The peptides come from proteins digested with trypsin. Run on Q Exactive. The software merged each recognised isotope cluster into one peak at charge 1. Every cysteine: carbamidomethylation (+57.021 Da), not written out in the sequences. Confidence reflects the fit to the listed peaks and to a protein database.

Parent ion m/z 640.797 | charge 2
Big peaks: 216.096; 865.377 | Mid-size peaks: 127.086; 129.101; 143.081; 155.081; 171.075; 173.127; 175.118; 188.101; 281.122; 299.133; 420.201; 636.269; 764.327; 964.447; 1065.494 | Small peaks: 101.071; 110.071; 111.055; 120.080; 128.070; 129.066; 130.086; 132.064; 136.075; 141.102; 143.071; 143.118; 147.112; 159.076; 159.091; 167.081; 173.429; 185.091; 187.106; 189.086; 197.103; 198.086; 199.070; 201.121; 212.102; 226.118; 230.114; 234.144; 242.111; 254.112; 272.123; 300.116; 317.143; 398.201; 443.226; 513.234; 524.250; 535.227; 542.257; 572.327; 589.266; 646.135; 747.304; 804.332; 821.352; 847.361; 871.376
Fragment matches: 175.118 = y1, 420.201 = y3, 535.227 = y4, 636.269 = y5, 764.327 = y6, 865.377 = y7, 964.447 = y8, 1065.494 = y9, 216.096 = b2, 317.143 = b3, 747.304 = y6-NH3, 847.361 = y7-H2O, 524.250 = y9-H2O²⁺, 198.086 = b2-H2O, 199.070 = b2-NH3, 299.133 = b3-H2O, 300.116 = b3-NH3, 398.201 = b4-H2O, 188.101 = a2, 173.127 = int. TV-CO, 201.121 = int. TV, 212.102 = int. TQ-H2O, 230.114 = int. TQ, 101.071 = Imm-Q
Best candidate: NTTVTQTDNMR
Chance of being right: 99%
Modified residues: none | Calculated mass: 1279.5827 Da | Explained intensity: 60% | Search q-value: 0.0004 | Residues whose order the peaks leave open: N1-T2, N9-M10